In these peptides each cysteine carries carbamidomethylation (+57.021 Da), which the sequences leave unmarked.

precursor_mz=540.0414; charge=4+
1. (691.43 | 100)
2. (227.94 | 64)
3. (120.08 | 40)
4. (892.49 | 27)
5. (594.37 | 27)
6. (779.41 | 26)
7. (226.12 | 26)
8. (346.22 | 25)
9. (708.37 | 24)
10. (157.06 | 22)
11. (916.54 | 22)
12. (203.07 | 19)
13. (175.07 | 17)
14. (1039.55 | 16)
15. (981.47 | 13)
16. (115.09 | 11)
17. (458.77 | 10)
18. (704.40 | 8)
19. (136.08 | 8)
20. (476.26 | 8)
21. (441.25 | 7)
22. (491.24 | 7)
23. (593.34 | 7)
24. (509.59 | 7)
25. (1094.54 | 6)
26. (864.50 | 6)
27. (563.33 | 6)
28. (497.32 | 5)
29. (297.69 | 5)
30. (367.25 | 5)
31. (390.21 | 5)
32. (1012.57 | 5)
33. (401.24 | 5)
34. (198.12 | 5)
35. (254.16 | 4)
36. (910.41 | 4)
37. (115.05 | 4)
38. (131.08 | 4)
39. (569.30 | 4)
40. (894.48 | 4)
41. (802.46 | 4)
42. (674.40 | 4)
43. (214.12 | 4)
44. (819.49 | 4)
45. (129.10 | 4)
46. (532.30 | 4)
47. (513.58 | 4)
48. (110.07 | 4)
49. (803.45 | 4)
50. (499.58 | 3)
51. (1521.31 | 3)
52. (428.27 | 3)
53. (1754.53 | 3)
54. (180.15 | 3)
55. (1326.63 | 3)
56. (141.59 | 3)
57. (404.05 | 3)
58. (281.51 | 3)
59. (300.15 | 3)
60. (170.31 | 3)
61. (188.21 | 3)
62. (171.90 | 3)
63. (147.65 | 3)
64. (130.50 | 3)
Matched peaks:
ion	m/z
y(4)	497.32
y(5) +P	594.37
y(5)(2+)	297.69
y(6) +P	691.43
y(6)(2+)	346.22
y(7) +Q	819.49
y(8) +P	916.54
y(8)(2+)	458.77
y(9)(2+) +F	532.30
b(2) +SD	203.07
b(5) +PRL	569.30
b(9)	981.47
b(9)(2+)	491.24
b(10) +I	1094.54
y(1)-H2O	129.10
y(6)-NH3	674.40
y(7)-NH3	802.46
a(2)	175.07
internal-PQ-CO	198.12
internal-PQ	226.12
internal-PR	254.16
internal-DAI	300.15
internal-PRL	367.25
internal-PRLPE	593.34
internal-PRLPED	708.37
imm. F	120.08
Candidate peptides:
#1 SDPRLPEDAIFPQPPPRPK (firm, 99%)
Modified residues: none
Elemental formula: C98H153N27O28
Explained intensity: 56%
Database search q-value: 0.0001
Order not fixed by the main ion series: S1-D2, P3-L5, P6-A9, P16-K19

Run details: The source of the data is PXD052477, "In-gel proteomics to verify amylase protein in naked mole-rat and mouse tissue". Organisms in this study: Mus musculus and Heterocephalus glaber. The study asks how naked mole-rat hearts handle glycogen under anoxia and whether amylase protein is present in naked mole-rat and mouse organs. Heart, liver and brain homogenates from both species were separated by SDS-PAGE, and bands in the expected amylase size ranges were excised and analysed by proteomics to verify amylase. The sample: extract: in-gel tryptic digest. Enzyme: trypsin. Mass spectrometer Orbitrap Exploris 480, fragmentation HCD.